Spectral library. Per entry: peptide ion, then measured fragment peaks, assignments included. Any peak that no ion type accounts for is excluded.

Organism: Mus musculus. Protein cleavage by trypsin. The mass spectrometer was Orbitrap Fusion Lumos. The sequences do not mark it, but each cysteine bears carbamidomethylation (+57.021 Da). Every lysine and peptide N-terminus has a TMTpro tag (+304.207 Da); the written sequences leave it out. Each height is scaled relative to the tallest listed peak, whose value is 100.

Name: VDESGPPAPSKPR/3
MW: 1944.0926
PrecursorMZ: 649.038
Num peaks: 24
175.118 20 y1
255.145 10 y2-NH3
266.149 11 internal PPA
272.171 34 y2
305.214 65 tag ion
376.287 25 a1
404.282 45 b1
519.308 54 b2
528.828 11 y7++
577.353 19 y8++
617.393 11 internal PSK
735.382 26 b4
774.391 10 b5-H2O
792.404 100 b5
871.530 19 y5-NH3
888.556 89 y5
959.594 18 y6
1056.645 86 y7
1153.698 43 y8
1210.718 40 y9
1297.753 20 y10
1426.791 10 y11
1541.814 21 y12
1945.105 57 p
Confidence: confident